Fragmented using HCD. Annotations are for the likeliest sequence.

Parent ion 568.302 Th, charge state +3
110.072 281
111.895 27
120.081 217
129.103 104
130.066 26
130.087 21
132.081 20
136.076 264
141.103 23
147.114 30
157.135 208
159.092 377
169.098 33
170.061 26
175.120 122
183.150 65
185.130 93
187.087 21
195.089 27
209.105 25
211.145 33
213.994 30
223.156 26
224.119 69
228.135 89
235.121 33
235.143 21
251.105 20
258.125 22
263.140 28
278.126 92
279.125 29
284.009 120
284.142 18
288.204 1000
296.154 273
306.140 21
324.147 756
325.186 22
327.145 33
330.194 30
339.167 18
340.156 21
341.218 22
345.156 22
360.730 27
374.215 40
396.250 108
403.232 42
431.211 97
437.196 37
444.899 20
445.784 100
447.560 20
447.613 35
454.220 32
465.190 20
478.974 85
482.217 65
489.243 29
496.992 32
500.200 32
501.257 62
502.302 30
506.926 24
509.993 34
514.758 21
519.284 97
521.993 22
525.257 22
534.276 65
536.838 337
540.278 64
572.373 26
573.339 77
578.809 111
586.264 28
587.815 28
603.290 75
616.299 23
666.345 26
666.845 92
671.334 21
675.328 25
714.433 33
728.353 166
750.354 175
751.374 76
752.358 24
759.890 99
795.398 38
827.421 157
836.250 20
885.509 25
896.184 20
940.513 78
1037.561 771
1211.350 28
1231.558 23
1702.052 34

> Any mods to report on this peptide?
No, none.

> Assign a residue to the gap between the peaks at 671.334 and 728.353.
Measured gap 57.019 versus residue mass 57.021: a match to glycine (G).

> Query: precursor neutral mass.
Using (m/z − 1.00728) × 3, the mass is 1701.884 Da.

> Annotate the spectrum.
110.07 = immonium H; 157.14 = a2; 159.09 = immonium W; 175.12 = y1; 183.15 = internal PL-CO; 185.13 = b2; 195.09 = internal GH; 209.11 = internal AH; 211.15 = internal PL; 235.12 = internal HP; 258.13 = internal AW; 288.20 = y2; 327.15 = internal AWS-H2O; 345.16 = internal AWS; 403.23 = y3; 444.90 = y12+++; 482.22 = internal WSAH; 506.93 = y13+++; 519.28 = y9++; 534.28 = y4; 578.81 = y10-H2O++; 587.82 = y10++; 666.35 = b6; 666.85 = y12++; 671.33 = y5; 728.35 = y6; 751.37 = y13-NH3++; 759.89 = y13++; 827.42 = y7; 940.51 = y8; 1037.56 = y9

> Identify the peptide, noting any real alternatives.
LAWSAHPLVGHMDLR
Confidence: 99%